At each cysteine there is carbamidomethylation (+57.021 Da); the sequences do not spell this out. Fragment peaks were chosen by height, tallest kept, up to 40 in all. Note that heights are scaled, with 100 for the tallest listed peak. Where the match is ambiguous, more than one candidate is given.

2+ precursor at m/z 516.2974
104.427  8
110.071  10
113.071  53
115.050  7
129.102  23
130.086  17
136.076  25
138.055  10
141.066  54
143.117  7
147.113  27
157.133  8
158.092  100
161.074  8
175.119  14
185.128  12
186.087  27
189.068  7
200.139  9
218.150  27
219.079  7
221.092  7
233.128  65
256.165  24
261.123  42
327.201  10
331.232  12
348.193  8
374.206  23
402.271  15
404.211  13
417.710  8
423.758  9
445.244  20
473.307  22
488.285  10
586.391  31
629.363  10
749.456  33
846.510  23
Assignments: 147.113 [y1], 218.150 [y2], 331.232 [y3], 402.271 [y4], 473.307 [y5], 586.391 [y6], 749.456 [y7], 846.510 [y8], 423.758 [y8^2+], 186.087 [b2], 129.102 [y1-18], 130.086 [y1-17], 200.139 [y2-18], 158.092 [a2], 157.133 [int. LA-28], 185.128 [int. LA], 233.128 [int. PY-28], 256.165 [int. LAA], 261.123 [int. PY], 327.201 [int. AALA], 348.193 [int. YLA], 374.206 [int. PYL], 445.244 [int. APYL], 629.363 [int. PYLAAL], 136.076 [imm. Y]
ID: NAPYLAALAK (very high)
Modifications: none | Precursor mass error: -0.9 ppm | Intensity explained: 74% | Bonds covered: 8 of 9 | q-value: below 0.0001 | From protein: Valine--tRNA ligase (valS, Q7WHM6) | Location: 853-862 | Organism: Bordetella bronchiseptica | Measured neutral mass: 1030.580 Da

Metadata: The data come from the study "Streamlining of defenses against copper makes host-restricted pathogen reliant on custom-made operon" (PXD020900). This sample is of Bordetella bronchiseptica origin. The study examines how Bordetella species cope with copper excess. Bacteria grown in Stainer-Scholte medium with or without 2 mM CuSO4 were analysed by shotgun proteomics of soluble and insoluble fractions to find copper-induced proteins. Experimental condition: material: cells; medium: Stainer-Scholte medium. The digesting enzyme was trypsin. Note that the instrument was Q Exactive.